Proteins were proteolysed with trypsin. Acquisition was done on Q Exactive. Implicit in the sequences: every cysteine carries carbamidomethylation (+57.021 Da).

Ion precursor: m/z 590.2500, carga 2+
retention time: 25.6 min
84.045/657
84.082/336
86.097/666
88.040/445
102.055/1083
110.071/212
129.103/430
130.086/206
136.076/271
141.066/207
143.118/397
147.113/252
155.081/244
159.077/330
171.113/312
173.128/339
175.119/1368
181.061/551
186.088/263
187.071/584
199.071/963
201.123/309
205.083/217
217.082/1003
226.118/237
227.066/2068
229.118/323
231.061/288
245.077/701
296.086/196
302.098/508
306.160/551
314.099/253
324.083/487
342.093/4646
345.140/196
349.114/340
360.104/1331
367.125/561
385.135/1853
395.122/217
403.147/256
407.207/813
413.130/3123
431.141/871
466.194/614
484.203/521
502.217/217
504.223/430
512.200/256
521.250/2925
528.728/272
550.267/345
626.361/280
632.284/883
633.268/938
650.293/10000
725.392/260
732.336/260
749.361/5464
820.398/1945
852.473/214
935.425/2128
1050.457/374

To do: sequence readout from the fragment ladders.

Precursor at m/z 590.2500 and 2+, hence neutral mass 1178.485 Da.

The y series goes from the C-terminus, and its starting value is water plus a proton (19.018):
y1 175.119: +156.101 = R
y2 306.160: +131.041 = M
y3 407.207: +101.047 = T
y4 521.250: +114.043 = N
y5 650.293: +129.043 = E
y6 749.361: +99.068 = V
y7 820.398: +71.037 = A
y8 935.425: +115.027 = D
y9 1050.457: +115.032 = D
The gap from the last y ion to the whole peptide (MH+) is 129.04, which corresponds to E

b series, reading in from the N-terminus, initial value a proton (1.007):
b2 245.077: +244.070 = possibly D + E, or M(+15.99) + P
b3 360.104: +115.027 = D
b4 431.141: +71.037 = A

The sequence assigned to this spectrum is EDDAVENTMR, and its computed mass is 1178.487 Da.

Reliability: high, 99%
Explained peaks:
m/z 175.119: y(1)
m/z 306.160: y(2)
m/z 407.207: y(3)
m/z 521.250: y(4)
m/z 650.293: y(5)
m/z 749.361: y(6)
m/z 820.398: y(7)
m/z 935.425: y(8)
m/z 1050.457: y(9)
m/z 245.077: b(2)
m/z 360.104: b(3)
m/z 431.141: b(4)
m/z 504.223: y(4)-NH3
m/z 632.284: y(5)-H2O
m/z 633.268: y(5)-NH3
m/z 732.336: y(6)-NH3
m/z 227.066: b(2)-H2O
m/z 342.093: b(3)-H2O
m/z 413.130: b(4)-H2O
m/z 512.200: b(5)-H2O
m/z 102.055: a(1)
m/z 217.082: a(2)
m/z 403.147: a(4)
m/z 143.118: int(AV-CO)
m/z 159.077: int(DA-CO)
m/z 171.113: int(AV)
m/z 187.071: int(DA)
m/z 201.123: int(VE-CO)
m/z 229.118: int(VE)
m/z 231.061: int(DD)
m/z 302.098: int(DDA)
m/z 345.140: int(ENT)
m/z 84.045: immonium E-H2O
m/z 88.040: immonium D